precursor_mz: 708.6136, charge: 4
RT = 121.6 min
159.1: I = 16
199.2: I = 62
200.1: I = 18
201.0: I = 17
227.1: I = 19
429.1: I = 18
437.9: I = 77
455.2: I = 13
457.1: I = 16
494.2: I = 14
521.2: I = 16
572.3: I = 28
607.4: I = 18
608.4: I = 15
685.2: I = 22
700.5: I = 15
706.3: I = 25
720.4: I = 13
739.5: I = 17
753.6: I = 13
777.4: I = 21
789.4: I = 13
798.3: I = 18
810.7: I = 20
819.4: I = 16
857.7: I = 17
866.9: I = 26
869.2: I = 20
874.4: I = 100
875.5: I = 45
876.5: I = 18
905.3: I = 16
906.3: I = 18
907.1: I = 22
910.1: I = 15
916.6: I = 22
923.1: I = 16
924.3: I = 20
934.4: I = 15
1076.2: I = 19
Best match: LIC(+125.05)C(+125.05)DILDVLDKHLIPAANTGESK (probable, 90%)
Molecular formula: C124H203N31O40S2
Theoretical neutral mass: 2830.4245 Da
Explained intensity: 53%
Bond coverage: 9 of 23
Order not fixed by the main ion series: C4-D5, I6-L14, A18-N19, T20-K24
Peaks accounted for:
m/z 199.2: a(2)
m/z 227.1: b(2)
m/z 437.9: y(9)++
m/z 455.2: b(3)
m/z 521.2: y(5)
m/z 706.3: y(7)
m/z 777.4: y(8)
m/z 798.3: b(5)
m/z 857.7: b(13)-H2O++
m/z 866.9: b(13)++ or b(22)+++
m/z 869.2: y(22)+++
m/z 874.4: y(9)
m/z 875.5: y(9) 13C
m/z 907.1: y(23)+++
m/z 923.1: b(14)++

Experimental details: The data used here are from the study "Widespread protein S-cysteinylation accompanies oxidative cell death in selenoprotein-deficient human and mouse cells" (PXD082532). The study covers Homo sapiens and Mus musculus. For digestion, trypsin was used. The instrument in this experiment was Orbitrap Fusion Lumos; ions were fragmented by HCD. Fragment masses are of low resolution, good to about 0.5 m/z.